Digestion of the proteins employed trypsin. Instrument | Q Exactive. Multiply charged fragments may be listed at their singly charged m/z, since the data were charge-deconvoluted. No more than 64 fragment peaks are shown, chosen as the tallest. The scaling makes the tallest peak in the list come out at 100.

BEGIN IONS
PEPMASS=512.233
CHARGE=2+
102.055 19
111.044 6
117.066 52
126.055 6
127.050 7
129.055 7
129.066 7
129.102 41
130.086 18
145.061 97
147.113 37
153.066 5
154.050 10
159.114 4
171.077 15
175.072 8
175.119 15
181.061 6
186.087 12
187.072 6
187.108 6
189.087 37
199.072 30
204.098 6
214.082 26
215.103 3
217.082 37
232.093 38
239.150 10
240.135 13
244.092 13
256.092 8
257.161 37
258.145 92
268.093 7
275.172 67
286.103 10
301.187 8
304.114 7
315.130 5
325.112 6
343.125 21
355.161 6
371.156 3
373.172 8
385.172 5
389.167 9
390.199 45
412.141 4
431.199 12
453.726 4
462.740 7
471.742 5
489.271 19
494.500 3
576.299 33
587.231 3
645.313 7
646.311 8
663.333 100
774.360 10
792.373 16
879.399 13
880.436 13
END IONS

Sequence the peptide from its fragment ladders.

A neutral mass of 1022.451 Da follows from the precursor at m/z 512.233 with charge 2+.

y series, C-terminal residue first, counted from water plus a proton (19.018):
y1 147.113: +128.095 = K
y2 275.172: +128.059 = Q
y3 390.199: +115.027 = D
y4 489.271: +99.072 = V
y5 576.299: +87.028 = S
y6 663.333: +87.034 = S
y7 792.373: +129.040 = E
y8 879.399: +87.026 = S
Difference between MH+ and the last y ion: 144.06 = a gap, perhaps G + S

For the b series, read from the N-terminus and start from a proton (1.007):
b2 145.061: +144.054 = a gap, perhaps G + S
b3 232.093: +87.032 = S

Reading, N- to C-terminus: [144.054 Da]SESSVDQK (unresolved stretches are given as masses).

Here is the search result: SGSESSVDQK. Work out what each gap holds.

144.054: SG, 144.053 by calculation
Its calculated mass is 1022.452 Da, and the precursor gives 1022.451.

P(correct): 99%
Interpreted peaks:
  102.055 imm. E
  117.066 a2
  127.050 b2-H2O
  129.102 y1-H2O
  130.086 y1-NH3
  145.061 b2
  147.113 y1
  159.114 internal SV-CO
  175.072 internal SS
  187.108 internal SV
  189.087 internal SE-CO
  199.072 internal SE-H2O
  204.098 a3
  214.082 b3-H2O
  215.103 internal VD
  217.082 internal SE
  232.093 b3
  244.092 internal DQ
  257.161 y2-H2O
  258.145 y2-NH3
  275.172 y2
  286.103 internal SES-H2O
  304.114 internal SES
  343.125 b4-H2O
  373.172 y3-NH3
  389.167 internal SSVD
  390.199 y3
  431.199 y8-H2O^2
  489.271 y4
  576.299 y5
  646.311 y6-NH3
  663.333 y6
  774.360 y7-H2O
  792.373 y7
  879.399 y8